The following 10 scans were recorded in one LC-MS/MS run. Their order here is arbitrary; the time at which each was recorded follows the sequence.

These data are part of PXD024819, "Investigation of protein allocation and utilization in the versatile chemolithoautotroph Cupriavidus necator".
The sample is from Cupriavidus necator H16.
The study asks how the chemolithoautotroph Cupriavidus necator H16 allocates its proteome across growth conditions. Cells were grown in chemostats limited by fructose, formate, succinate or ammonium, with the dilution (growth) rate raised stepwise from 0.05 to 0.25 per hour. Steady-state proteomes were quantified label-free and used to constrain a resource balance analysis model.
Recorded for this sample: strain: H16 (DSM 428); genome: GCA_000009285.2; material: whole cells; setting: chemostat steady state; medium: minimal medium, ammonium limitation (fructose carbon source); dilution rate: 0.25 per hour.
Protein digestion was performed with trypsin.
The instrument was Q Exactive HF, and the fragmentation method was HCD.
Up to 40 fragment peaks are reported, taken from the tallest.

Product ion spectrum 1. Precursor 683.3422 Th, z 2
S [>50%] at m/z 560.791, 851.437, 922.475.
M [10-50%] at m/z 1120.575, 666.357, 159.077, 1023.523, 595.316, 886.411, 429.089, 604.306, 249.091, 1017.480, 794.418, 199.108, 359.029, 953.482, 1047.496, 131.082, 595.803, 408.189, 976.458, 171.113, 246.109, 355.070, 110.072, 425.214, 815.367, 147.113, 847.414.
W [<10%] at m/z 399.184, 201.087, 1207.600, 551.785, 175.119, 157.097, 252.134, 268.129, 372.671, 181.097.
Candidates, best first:
1. SASPTAGQAGLSYR, 0.99
Labelled peaks:
175.119 y1
425.214 y3
595.316 y5
666.357 y6
794.418 y7
851.437 y8
922.475 y9
1023.523 y10
1120.575 y11
560.791 y11^2
1207.600 y12
604.306 y12^2
159.077 b2
246.109 b3
408.189 y3-17
551.785 y11-18^2
131.082 a2
171.113 int(GL)
181.097 int(PT-18)
199.108 int(PT)
tR = 25.7 min

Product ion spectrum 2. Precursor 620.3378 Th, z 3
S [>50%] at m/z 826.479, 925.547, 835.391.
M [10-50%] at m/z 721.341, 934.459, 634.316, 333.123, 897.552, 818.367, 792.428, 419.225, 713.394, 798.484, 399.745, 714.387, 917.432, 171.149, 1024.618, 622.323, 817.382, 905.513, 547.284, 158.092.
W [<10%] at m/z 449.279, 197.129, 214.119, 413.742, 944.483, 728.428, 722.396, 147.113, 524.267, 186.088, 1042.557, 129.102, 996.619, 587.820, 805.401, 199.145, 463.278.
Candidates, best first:
1. VALREGSLVVNSSQGGGTK, 0.99
Labelled peaks:
147.113 y1
419.225 y5
547.284 y6
634.316 y7
721.341 y8
835.391 y9
934.459 y10
713.394 b7
826.479 b8
413.742 b8^2
925.547 b9
463.278 b9^2
1024.618 b10
129.102 y1-18
817.382 y9-18
818.367 y9-17
917.432 y10-17
798.484 a8
897.552 a9
996.619 a10
158.092 int(QG-28)
171.149 int(VV-28)
186.088 int(QG)
199.145 int(VV)
214.119 int(VN)
tR = 27.9 min

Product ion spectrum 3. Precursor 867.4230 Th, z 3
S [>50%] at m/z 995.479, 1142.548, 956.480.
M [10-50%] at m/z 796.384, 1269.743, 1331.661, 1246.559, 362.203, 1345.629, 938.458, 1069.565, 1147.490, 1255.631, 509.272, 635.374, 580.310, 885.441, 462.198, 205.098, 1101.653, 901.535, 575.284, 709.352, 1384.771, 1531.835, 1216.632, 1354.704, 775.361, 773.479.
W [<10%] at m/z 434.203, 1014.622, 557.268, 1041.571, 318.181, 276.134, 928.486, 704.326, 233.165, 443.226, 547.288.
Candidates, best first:
1. GFEGAIEAGADEVVIFGAASEAFSQK, 0.99
Labelled peaks:
362.203 y3
509.272 y4
580.310 y5
709.352 y6
796.384 y7
938.458 y9
995.479 y10
1142.548 y11
1255.631 y12
1354.704 y13
205.098 b2
462.198 b5
575.284 b6
704.326 b7
775.361 b8
1147.490 b12
1246.559 b13
1345.629 b14
557.268 b6-18
434.203 a5
547.288 a6
276.134 int(FGA)
318.181 int(IFG)
tR = 68.9 min

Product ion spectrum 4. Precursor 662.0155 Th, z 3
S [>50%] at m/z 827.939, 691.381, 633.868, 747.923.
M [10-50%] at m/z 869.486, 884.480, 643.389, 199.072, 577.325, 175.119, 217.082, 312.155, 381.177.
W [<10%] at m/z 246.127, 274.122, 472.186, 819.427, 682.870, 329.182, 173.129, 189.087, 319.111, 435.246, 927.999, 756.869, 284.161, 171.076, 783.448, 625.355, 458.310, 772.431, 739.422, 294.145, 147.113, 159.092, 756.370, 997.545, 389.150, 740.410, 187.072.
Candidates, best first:
1. ESIC(+57.02)IDLRQPEGQALVR, 0.99
Labelled peaks:
175.119 y1
458.310 y4
643.389 y6
772.431 y7
869.486 y8
435.246 y8^2
997.545 y9
577.325 y10^2
633.868 y11^2
691.381 y12^2
747.923 y13^2
827.939 y14^2
884.480 y15^2
927.999 y16^2
217.082 b2
625.355 y11-17^2
682.870 y12-17^2
819.427 y14-17^2
199.072 b2-18
312.155 b3-18
472.186 b4-18
189.087 a2
187.072 int(EG)
246.127 int(IC(+57.02)-28)
274.122 int(IC(+57.02))
389.150 int(C(+57.02)ID)
tR = 41.3 min

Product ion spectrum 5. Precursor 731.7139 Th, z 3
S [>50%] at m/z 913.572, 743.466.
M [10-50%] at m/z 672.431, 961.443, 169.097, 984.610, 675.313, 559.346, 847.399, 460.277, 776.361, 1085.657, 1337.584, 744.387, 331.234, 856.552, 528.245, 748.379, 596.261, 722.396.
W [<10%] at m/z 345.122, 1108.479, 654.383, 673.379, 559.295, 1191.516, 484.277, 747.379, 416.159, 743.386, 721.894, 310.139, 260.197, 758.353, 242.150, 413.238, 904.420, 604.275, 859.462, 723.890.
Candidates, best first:
1. APPDFFTAGGM(+15.99)TAGIALVEALK, 0.98
Labelled peaks:
260.197 y2
331.234 y3
460.277 y4
559.346 y5
672.431 y6
743.466 y7
856.552 y8
913.572 y9
984.610 y10
1085.657 y11
169.097 b2
528.245 b5
675.313 b6
776.361 b7
847.399 b8
904.420 b9
961.443 b10
1108.479 b11
1337.584 b14
758.353 b7-18
1191.516 b12-18
242.150 int(AGI)
310.139 int(PPD)
413.238 int(ALVE)
604.275 int(PPDFF)
tR = 66.6 min

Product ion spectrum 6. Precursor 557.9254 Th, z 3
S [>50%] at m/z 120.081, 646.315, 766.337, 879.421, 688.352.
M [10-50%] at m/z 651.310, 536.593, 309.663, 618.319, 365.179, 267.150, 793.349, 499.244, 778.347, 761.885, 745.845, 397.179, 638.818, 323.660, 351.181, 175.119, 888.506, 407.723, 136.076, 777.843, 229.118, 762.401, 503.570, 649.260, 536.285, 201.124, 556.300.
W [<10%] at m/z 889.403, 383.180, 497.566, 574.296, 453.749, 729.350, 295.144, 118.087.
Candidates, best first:
1. MRGPGFM(+15.99)LDDRFDV, 0.99
Labelled peaks:
118.087 y1
536.285 y4
651.310 y5
766.337 y6
879.421 y7
499.244 b5
646.315 b6
323.660 b6^2
793.349 b7
397.179 b7^2
777.843 b13^2
729.350 b7-64
889.403 b8-17
618.319 a6
536.593 precursor-64^3
201.124 int(LD-28)
229.118 int(LD)
120.081 imm F
778.347 b13^2 isotope
tR = 45.5 min

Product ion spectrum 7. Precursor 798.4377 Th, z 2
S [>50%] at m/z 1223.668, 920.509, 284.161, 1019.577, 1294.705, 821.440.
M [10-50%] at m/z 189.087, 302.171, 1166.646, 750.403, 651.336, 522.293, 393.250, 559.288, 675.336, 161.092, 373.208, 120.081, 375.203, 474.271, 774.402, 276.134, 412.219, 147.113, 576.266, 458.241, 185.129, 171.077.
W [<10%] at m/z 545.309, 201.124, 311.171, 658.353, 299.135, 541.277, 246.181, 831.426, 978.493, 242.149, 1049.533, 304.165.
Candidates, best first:
1. TSIAGFVVAVEEFVK, 0.99
Labelled peaks:
147.113 y1
246.181 y2
393.250 y3
522.293 y4
651.336 y5
750.403 y6
821.440 y7
920.509 y8
1019.577 y9
1166.646 y10
1223.668 y11
1294.705 y12
189.087 b2
302.171 b3
373.208 b4
171.077 b2-18
284.161 b3-18
412.219 b5-18
559.288 b6-18
658.353 b7-18
161.092 a2
185.129 int(IA)
201.124 int(SI)
242.149 int(IAG)
276.134 int(AGF)
304.165 int(GFV)
375.203 int(AGFV)
120.081 imm F
tR = 74.1 min

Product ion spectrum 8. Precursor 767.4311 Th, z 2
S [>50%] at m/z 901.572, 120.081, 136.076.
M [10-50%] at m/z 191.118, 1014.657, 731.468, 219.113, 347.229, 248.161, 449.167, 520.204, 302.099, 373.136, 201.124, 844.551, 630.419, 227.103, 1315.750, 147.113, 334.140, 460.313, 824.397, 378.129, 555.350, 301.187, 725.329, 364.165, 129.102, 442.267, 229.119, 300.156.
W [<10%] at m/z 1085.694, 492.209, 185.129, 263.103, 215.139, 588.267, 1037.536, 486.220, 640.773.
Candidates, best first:
1. AFDDALGLTGLIVTK, 0.99
Labelled peaks:
147.113 y1
248.161 y2
347.229 y3
460.313 y4
630.419 y6
731.468 y7
844.551 y8
901.572 y9
1014.657 y10
1085.694 y11
1315.750 y13
219.113 b2
334.140 b3
449.167 b4
520.204 b5
129.102 y1-18
191.118 a2
492.209 a5
185.129 int(AL)
201.124 int(VT)
215.139 int(LT)
263.103 int(FD)
300.156 int(DAL)
302.099 int(DDA)
378.129 int(FDD)
120.081 imm F
tR = 62.1 min

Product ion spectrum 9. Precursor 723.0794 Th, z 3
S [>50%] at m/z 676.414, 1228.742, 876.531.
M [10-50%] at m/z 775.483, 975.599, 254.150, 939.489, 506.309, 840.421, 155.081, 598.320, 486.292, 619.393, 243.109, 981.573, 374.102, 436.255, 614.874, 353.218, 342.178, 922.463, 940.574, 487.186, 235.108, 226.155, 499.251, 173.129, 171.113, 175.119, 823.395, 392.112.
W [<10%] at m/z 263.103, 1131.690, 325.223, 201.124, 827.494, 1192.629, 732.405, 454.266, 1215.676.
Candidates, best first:
1. GLEQAVNQVPGVVTVGLFALR, 0.99
Labelled peaks:
175.119 y1
506.309 y4
619.393 y5
676.414 y6
775.483 y7
876.531 y8
975.599 y9
1131.690 y11
1228.742 y12
614.874 y12^2
171.113 b2
499.251 b5
598.320 b6
840.421 b8
939.489 b9
1192.629 b12
823.395 b8-17
922.463 b9-17
155.081 int(PG)
173.129 int(VT-28)
201.124 int(VT)
243.109 int(NQ)
254.150 int(VPG)
342.178 int(VNQ)
353.218 int(VPGV)
454.266 int(PGVVT)
tR = 68.0 min

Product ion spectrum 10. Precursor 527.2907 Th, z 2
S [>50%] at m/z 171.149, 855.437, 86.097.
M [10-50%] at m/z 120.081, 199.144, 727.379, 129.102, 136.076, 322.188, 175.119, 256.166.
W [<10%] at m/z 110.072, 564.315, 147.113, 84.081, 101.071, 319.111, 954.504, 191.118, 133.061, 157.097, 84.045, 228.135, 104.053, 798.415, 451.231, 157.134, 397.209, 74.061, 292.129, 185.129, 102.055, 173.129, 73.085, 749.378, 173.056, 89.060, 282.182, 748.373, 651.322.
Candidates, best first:
1. VVGAYLEFR, 0.99
Labelled peaks:
175.119 y1
322.188 y2
451.231 y3
564.315 y4
727.379 y5
798.415 y6
855.437 y7
954.504 y8
199.144 b2
256.166 b3
171.149 a2
129.102 int(VG-28)
157.097 int(VG)
228.135 int(VGA)
292.129 int(GAY)
84.045 imm E-18
86.097 imm L/I
102.055 imm E
120.081 imm F
136.076 imm Y
tR = 42.8 min